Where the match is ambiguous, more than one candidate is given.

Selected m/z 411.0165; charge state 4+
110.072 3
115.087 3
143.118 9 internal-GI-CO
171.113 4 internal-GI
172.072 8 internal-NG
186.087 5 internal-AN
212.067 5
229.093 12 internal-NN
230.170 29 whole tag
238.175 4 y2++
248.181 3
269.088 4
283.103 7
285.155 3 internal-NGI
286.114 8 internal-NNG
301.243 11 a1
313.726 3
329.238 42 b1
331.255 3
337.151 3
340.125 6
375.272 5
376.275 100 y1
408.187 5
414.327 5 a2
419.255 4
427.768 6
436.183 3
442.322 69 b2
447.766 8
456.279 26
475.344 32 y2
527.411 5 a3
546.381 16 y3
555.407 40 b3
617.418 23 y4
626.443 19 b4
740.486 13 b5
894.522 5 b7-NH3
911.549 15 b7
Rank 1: [TMT6plex]-VLIANNGIAAVK[TMT6plex]
Probability correct: 0.99
Modifications: a TMT 6/10/11-plex tag on the N-terminus and a TMT 6/10/11-plex tag on K12 | Elemental formula: C69[13C]8H135N17[15N]2O19 | Calculated monoisotopic mass: 1640.0391 Da | Share of listed intensity explained: 83% | Backbone bonds with an ion: 10 of 11 | Order not shown by the fragments: N6-G7

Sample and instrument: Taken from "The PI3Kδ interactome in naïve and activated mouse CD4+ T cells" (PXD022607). Species of origin: Mus musculus. Sample details: material: CD4+ T cell blasts; extract: streptavidin affinity purification; mixed: p110δ-AviTag vs control pull-down, unstimulated vs TCR-stimulated. Proteolysis was carried out with trypsin. Run on Q Exactive Plus, fragmented with HCD.